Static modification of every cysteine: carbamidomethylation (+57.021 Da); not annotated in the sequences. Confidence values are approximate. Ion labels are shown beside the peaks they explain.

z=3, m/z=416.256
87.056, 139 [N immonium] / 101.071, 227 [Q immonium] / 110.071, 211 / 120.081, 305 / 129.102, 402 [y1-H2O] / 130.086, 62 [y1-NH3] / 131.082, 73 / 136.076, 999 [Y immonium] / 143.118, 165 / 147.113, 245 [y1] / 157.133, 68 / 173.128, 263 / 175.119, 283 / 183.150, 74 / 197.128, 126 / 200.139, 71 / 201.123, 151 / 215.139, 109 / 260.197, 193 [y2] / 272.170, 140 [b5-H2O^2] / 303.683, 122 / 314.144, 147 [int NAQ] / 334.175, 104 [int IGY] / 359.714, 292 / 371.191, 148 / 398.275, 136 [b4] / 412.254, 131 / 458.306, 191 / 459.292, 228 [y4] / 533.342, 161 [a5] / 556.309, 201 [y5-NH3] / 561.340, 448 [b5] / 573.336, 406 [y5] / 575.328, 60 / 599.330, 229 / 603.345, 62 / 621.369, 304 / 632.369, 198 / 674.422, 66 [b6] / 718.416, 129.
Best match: KVIGYLNAQLK
How sure: 99%
PTMs: none
Molecular formula: C58H99N15O15
Monoisotopic mass: 1245.7445 Da
Bonds covered: 6 of 10

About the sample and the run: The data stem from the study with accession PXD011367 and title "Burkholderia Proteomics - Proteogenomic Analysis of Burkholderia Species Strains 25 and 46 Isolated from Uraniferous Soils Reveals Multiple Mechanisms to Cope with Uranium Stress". The sample was prepared from Burkholderia sp. H5.7(2011). Sample details: strain: SRS-46; genome: SAMN08567954; material: cells; treatment: uranyl nitrate; dose: 1000 µM uranium; time: 1 day; medium: 4 M medium with 0.04% yeast extract. Cleavage enzyme: trypsin. The instrument was Q Exactive.